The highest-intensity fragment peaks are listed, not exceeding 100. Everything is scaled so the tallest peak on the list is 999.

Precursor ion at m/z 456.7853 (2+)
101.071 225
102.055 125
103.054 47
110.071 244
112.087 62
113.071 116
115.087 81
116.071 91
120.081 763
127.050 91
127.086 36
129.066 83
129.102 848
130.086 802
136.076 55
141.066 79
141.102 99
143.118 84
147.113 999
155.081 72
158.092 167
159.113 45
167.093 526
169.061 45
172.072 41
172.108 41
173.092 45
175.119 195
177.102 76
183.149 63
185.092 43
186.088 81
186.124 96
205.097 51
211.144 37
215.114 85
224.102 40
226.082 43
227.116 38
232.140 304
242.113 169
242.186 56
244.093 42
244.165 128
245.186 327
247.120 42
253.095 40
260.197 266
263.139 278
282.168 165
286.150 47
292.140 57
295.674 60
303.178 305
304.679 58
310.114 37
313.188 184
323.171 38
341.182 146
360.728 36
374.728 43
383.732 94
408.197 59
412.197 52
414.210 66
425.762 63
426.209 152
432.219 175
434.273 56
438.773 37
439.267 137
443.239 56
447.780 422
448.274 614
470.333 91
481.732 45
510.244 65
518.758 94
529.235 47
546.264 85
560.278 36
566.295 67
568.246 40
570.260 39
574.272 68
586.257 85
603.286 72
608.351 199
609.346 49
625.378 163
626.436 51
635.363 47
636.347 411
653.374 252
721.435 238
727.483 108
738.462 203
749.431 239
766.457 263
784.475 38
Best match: (+57.02)-QTRPILK [medium, 65%]
Peak annotations: 147.113: y1, 129.102: y1-H2O, 130.086: y1-NH3, 448.274: precursor-NH3 2+, 447.780: precursor-H2O 2+, 636.347: b5-NH3, 260.197: y2, 766.457: b6, 653.374: b5, 749.431: b6-NH3, 101.071: immonium Q, 738.462: a6, 158.092: a1, 625.378: a5, 426.209: b3-NH3, 727.483: y6, 383.732: b6 2+, 470.333: y4, 186.088: b1, 112.087: immonium R-NH3, 443.239: b3, 242.186: y2-H2O, 626.436: y5, 635.363: b5-H2O, 374.728: b6-H2O 2+

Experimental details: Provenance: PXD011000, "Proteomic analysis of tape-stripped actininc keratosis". Source organism: Homo sapiens. The protease used was trypsin. Instrument: Q Exactive; fragmentation: HCD.